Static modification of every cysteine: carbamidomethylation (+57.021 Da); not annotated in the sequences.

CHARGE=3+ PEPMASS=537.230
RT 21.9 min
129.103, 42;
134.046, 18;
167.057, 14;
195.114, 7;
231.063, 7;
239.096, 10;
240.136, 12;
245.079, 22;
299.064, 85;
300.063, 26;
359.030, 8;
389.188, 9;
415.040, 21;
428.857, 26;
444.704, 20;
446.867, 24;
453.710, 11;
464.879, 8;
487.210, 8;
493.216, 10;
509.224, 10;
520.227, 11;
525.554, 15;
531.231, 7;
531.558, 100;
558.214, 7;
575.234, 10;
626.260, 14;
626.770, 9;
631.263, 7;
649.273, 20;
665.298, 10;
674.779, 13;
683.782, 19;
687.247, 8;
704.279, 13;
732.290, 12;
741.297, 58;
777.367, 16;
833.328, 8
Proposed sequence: KDDSEEEKEKEED
Posterior probability: 90%
Monoisotopic mass: 1608.6639 Da
Matched intensity: 54%
Bonds covered: 8 of 12
Taxon: Homo sapiens
Precursor neutral mass: 1608.668 Da
Residues whose order the peaks leave open: D3-E5, K10-E12
What each peak is: 134.046 is y_1, 520.227 is y_4, 649.273 is y_5, 777.367 is y_6, 389.188 is y_6²⁺, 453.710 is y_7²⁺, 683.782 is y_11²⁺, 741.297 is y_12²⁺, 575.234 is b_5, 704.279 is b_6, 833.328 is b_7, 245.079 is y_2-H2O, 631.263 is y_5-H2O, 444.704 is y_7-H2O²⁺, 509.224 is y_8-H2O²⁺, 674.779 is y_11-H2O²⁺, 732.290 is y_12-H2O²⁺, 687.247 is b_6-NH3, 665.298 is b_11-H2O²⁺, 531.231 is prec-H2O³⁺, 531.558 is prec-NH3³⁺, 231.063 is internal DD

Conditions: The sample material stems from Homo sapiens. Peptides were fragmented with HCD.